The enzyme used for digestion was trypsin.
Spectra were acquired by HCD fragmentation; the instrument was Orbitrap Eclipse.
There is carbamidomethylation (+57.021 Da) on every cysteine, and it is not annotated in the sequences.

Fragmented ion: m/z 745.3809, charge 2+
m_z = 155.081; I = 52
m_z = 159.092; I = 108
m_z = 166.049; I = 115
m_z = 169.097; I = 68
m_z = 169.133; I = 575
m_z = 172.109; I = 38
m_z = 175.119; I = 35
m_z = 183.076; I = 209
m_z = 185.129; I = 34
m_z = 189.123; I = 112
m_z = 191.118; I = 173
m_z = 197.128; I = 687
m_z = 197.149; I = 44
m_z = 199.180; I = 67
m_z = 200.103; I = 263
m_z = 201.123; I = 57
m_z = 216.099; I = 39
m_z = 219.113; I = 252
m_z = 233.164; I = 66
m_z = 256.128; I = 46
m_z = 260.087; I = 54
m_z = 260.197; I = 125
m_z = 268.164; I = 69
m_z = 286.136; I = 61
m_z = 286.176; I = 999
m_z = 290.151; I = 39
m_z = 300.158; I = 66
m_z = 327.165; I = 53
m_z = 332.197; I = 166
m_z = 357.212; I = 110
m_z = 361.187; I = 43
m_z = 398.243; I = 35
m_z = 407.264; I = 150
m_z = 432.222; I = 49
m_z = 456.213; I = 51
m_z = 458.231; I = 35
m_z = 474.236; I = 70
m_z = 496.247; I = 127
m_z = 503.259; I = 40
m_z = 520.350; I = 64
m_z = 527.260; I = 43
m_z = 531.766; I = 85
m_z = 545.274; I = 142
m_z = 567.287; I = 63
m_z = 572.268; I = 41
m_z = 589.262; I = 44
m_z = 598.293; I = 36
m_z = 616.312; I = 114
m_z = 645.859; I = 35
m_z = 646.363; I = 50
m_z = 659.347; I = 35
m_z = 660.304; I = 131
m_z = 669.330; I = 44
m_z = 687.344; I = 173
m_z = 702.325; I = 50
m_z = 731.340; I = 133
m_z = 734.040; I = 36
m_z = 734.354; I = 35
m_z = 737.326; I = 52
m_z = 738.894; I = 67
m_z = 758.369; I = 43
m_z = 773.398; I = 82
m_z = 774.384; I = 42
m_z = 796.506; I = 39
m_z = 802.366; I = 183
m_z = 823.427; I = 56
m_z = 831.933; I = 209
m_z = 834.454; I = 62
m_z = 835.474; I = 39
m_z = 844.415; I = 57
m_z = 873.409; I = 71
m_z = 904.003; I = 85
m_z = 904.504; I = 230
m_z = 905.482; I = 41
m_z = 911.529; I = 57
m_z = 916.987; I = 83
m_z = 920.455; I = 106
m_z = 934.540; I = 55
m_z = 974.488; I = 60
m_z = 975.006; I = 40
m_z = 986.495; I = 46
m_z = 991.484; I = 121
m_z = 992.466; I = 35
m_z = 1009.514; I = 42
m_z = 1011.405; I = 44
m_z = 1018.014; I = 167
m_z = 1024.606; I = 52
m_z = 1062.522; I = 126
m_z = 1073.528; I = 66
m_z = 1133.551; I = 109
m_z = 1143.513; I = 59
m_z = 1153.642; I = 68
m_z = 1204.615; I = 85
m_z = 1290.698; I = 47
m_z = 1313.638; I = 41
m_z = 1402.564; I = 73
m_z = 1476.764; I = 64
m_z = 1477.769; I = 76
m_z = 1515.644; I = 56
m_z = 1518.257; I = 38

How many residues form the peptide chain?
16 residues in total.

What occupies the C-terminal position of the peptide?
A (alanine).

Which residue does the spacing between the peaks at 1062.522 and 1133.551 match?
A difference of 71.029 is observed; it matches alanine (A), residue mass 71.037.

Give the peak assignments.
286.176 = y3+ | 219.113 = b2+ | 191.118 = a2+ | 332.197 = b3+ | 545.274 = internal PSAFAA | 1062.522 = b11+ | 991.484 = b10+ | 189.123 = y2+ | 357.212 = y4+ | 1133.551 = b12+ | 920.455 = b9+ | 1204.615 = b13+ | 474.236 = internal PSAFA | 268.164 = y3-H2O+ | 300.158 = internal LAD | 256.128 = internal PSA | 361.187 = internal AFAA | 290.151 = internal AFA

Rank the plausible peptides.
1. AFLADPSAFAAAAPVA	secure

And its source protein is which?
Translational activator GCN1-like protein (H671_4g13390, A0A061I4X0), residues 102 to 117; number of other genes with the same peptide: 2.

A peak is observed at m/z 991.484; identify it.
Peak at m/z 991.484, assigned b10+: the first 10 residues (AFLADPSAFA), charge 1+.